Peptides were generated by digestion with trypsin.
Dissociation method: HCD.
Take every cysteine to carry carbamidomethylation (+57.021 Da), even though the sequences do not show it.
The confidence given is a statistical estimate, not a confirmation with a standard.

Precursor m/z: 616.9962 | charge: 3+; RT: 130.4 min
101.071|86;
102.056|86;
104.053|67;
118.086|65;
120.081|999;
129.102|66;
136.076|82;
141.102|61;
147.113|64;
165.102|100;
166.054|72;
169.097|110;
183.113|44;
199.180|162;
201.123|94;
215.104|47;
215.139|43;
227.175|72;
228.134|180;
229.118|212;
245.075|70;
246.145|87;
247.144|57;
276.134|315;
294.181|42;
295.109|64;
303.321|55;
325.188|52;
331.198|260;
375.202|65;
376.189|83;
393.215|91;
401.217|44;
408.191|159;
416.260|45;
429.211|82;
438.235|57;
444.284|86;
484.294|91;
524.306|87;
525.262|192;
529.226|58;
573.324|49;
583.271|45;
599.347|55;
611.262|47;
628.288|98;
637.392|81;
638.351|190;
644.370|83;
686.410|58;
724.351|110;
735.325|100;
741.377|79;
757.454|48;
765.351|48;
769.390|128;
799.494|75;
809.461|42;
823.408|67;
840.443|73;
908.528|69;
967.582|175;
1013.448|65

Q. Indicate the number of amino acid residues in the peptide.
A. 17 amino acid residues.

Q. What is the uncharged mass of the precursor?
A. Taking the proton mass 1.00728 off the m/z and then multiplying by 3 gives 1847.967 Da.

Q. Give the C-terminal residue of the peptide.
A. Lysine, i.e. K.

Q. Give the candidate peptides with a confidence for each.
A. VDSFTNAFPAILEIPSK
Reliability: very strong

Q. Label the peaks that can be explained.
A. 102.056 immonium E; 120.081 immonium F; 129.102 y1-H2O; 147.113 y1; 215.104 b2; 331.198 y3; 444.284 y4; 484.294 y9^2+; 524.306 PAILE internal; 573.324 y5; 637.392 PAILEI internal; 686.410 y6; 735.325 b7; 799.494 y7; 967.582 y9